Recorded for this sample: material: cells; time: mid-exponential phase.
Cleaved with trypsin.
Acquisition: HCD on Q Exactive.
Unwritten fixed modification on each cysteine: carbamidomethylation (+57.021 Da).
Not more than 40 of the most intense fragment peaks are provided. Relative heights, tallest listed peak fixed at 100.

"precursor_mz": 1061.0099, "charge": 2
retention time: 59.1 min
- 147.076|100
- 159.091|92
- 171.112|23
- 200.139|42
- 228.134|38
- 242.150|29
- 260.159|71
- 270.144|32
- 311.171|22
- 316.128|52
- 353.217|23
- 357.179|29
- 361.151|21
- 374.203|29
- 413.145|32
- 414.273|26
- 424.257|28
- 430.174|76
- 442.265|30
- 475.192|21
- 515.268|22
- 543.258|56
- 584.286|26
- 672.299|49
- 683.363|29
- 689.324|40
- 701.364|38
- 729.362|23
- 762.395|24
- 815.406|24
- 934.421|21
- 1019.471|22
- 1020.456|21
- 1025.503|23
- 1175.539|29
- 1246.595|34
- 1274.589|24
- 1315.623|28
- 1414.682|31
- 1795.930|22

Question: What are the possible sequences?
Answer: GLASLCVGGGM(+15.99)GVASVWENLQ
Certainty: 0.99

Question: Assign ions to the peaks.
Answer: {"y_1": 147.076, "Imm-W": 159.091, "b_2": 171.112, "int NL-CO": 200.139, "int NL": 228.134, "b_3": 242.150, "y_2": 260.159, "b_4-H2O": 311.171, "int WE": 316.128, "y_3-NH3": 357.179, "int SLC": 361.151, "y_3": 374.203, "a_5": 414.273, "b_5-H2O": 424.257, "int WEN": 430.174, "b_5": 442.265, "int WENL": 543.258, "b_6-H2O": 584.286, "y_5-NH3": 672.299, "y_5": 689.324, "b_7": 701.364, "b_9": 815.406, "b_11": 1019.471, "b_14": 1246.595, "b_16-H2O": 1414.682}